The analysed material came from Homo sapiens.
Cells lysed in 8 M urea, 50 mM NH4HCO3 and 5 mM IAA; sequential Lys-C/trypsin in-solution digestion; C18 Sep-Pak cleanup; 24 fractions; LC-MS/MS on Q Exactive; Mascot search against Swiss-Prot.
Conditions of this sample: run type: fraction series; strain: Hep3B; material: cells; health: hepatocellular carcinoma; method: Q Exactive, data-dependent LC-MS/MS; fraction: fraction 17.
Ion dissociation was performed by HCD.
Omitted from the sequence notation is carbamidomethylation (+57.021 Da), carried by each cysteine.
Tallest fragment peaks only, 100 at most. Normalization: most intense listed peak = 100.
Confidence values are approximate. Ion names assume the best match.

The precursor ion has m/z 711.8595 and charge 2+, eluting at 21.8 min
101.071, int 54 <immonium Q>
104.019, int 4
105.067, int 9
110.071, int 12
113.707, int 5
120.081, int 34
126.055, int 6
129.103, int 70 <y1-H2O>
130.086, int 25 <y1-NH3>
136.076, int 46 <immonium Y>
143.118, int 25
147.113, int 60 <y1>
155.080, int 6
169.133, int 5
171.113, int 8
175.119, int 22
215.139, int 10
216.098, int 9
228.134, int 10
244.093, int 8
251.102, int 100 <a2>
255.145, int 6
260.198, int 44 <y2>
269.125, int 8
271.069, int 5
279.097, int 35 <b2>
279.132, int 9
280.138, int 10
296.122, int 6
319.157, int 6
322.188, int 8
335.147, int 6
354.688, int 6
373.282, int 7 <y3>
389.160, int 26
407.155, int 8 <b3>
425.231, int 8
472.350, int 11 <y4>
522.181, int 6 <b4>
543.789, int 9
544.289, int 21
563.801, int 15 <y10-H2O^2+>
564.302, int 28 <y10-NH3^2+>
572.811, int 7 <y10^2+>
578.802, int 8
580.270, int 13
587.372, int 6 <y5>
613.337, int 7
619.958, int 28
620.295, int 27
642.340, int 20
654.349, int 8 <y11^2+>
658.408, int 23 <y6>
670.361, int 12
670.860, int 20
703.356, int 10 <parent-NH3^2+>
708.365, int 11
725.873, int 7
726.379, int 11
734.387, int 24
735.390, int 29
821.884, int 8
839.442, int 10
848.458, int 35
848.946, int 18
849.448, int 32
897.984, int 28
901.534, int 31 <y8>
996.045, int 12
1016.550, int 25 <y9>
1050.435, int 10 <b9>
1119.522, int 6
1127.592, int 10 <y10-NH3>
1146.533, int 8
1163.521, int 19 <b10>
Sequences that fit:
* DYQDN[Deamidated]KADVILK	firm, 99%
Matched intensity: 49%; Backbone bonds with an ion: 10 of 11; Observed mass: 1421.704 Da